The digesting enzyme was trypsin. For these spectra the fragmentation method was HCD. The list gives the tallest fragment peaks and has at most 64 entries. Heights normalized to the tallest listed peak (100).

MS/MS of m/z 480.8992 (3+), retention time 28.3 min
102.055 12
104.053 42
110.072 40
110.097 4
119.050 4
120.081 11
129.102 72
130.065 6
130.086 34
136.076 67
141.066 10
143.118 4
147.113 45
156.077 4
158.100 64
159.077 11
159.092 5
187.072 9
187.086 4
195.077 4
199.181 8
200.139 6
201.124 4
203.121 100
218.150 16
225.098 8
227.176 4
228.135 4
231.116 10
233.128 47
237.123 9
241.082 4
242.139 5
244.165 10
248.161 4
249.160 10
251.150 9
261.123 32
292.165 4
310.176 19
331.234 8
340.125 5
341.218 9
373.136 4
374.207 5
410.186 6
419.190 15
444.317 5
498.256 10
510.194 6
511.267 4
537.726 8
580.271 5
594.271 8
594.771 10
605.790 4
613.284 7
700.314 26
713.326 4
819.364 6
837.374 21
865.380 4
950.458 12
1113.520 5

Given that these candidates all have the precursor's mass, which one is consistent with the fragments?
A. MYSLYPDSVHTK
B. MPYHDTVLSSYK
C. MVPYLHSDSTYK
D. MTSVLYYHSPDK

Candidate C. Matched b and y ion counts: 2 for A, 2 for B, 11 for C and 2 for D.

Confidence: confident
Marked peaks:
104.05 → immonium M
110.07 → immonium H
129.10 → y1-H2O
130.09 → y1-NH3
136.08 → immonium Y
147.11 → y1
203.12 → a2
225.10 → int. HS
231.12 → b2
233.13 → int. PY-CO
251.15 → int. LH
261.12 → int. PY
292.17 → y2-H2O
310.18 → y2
340.13 → int. HSD
374.21 → int. PYL
410.19 → y7-H2O 2+
419.19 → y7 2+
498.26 → y4
511.27 → int. PYLH
605.79 → y10 2+
613.28 → y5
700.31 → y6
713.33 → int. PYLHSD
819.36 → y7-H2O
837.37 → y7
950.46 → y8
1113.52 → y9